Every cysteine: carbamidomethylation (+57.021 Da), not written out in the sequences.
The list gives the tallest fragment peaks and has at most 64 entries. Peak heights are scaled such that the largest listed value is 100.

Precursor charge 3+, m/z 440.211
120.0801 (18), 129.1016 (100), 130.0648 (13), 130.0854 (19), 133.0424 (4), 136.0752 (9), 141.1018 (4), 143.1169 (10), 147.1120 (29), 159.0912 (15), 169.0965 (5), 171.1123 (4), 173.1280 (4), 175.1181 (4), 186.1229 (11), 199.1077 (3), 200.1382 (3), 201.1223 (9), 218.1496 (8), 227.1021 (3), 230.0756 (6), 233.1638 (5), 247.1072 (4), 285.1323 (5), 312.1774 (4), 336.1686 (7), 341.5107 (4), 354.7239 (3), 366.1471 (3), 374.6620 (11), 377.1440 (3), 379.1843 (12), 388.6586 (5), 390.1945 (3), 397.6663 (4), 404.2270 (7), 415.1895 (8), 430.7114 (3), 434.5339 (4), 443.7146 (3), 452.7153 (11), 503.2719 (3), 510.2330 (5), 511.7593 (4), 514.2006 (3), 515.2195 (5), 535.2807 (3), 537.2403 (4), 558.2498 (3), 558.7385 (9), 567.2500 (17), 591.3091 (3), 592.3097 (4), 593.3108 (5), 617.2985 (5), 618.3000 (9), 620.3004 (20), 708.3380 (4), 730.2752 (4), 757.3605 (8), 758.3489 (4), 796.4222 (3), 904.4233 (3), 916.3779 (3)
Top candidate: GKNDFHSEWAK
How sure: 0.99
Modifications: none
Chemical formula: C59H83N17O18
Explained intensity: 66%
Bonds covered: 8 of 10
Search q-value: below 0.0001
Taxon: Caenorhabditis elegans
Measured neutral mass: 1317.611 Da
Fragment assignments: imm(F) at 120.08 | y1-18 at 129.10 | y1-17 at 130.09 | y1 at 147.11 | imm(W) at 159.09 | b2-17 at 169.10 | b2 at 186.12 | y2-18 at 200.14 | y2-17 at 201.12 | y2 at 218.15 | int(ND) at 230.08 | int(FH) at 285.13 | int(NDF) at 377.14 | y6^2+ at 379.18 | y3 at 404.23 | b4 at 415.19 | parent-17^3+ at 434.53 | y7-18^2+ at 443.71 | y7^2+ at 452.72 | y8^2+ at 510.23 | int(NDFH) at 514.20 | y9-18^2+ at 558.25 | y9-17^2+ at 558.74 | y9^2+ at 567.25 | y5 at 620.30 | y6 at 757.36 | y7 at 904.42

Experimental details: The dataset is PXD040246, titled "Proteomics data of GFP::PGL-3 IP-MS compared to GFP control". Source organism: Caenorhabditis elegans. Experimental condition: material: embryos; treatment: heat stress (26 °C); extract: GFP-Trap immunoprecipitation. The digest was prepared with trypsin. Tandem mass spectra were obtained on Orbitrap Exploris 480 by means of HCD fragmentation.